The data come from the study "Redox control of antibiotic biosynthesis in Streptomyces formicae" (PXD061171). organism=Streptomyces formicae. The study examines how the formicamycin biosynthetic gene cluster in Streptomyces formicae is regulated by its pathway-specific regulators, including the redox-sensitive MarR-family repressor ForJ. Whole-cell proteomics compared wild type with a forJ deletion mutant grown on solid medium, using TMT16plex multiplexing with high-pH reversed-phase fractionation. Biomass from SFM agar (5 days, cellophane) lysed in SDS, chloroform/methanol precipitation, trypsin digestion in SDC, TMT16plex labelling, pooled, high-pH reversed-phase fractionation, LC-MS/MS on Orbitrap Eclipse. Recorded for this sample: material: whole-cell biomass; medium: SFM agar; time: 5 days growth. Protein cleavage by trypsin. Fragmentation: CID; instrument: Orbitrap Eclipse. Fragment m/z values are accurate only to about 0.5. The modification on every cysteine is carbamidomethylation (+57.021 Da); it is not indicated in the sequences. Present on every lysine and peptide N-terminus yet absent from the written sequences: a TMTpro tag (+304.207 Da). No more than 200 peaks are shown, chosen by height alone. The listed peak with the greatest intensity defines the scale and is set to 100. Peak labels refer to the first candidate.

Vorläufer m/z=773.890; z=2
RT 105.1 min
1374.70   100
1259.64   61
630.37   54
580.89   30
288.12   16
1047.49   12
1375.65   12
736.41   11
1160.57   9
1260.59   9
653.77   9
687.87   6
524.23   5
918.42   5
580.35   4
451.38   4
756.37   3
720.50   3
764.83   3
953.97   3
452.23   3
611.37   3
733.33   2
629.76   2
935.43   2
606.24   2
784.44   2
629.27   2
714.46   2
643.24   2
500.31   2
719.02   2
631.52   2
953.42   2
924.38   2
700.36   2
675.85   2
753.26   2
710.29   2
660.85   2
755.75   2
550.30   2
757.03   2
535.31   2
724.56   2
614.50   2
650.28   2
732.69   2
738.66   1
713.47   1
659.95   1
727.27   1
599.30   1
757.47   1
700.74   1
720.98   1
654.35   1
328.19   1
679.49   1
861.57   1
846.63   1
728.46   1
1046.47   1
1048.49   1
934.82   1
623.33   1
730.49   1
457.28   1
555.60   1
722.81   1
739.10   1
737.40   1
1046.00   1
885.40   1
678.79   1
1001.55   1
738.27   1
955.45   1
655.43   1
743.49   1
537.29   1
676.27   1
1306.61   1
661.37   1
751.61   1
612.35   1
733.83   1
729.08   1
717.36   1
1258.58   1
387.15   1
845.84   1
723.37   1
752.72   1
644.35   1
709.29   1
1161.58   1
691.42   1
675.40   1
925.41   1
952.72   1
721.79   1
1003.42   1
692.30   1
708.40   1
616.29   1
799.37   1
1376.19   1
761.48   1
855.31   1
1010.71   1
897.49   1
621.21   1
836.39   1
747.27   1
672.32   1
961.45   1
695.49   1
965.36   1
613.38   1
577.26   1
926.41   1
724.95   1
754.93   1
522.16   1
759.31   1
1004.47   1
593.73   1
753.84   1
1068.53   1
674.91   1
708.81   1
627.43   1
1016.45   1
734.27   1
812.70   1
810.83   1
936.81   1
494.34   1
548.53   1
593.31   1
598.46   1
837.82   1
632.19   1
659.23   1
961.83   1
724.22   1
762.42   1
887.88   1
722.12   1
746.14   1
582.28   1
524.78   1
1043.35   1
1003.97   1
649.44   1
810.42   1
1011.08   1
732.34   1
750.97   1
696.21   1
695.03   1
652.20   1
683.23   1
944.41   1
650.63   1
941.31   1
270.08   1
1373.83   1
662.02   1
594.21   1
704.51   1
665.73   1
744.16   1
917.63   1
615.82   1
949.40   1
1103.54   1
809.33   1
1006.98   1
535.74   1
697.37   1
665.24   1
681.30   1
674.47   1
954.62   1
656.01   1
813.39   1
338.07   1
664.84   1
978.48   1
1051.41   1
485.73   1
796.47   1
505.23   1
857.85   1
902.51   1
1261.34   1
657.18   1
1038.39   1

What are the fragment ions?
- y3, 288.12
- b1, 452.23
- y6-H2O, 611.37
- y6-H2O iso1, 612.35
- parent-H2O++, 764.83
- b5, 918.42
- b6, 1047.49
- b6 iso1, 1048.49
- b7, 1160.57
- b7 iso1, 1161.58
- b8, 1259.64
- b8 iso1, 1260.59
- b9, 1374.70
- b9 iso1, 1375.65

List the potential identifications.
FFDGFELVDPG [confident, 99%]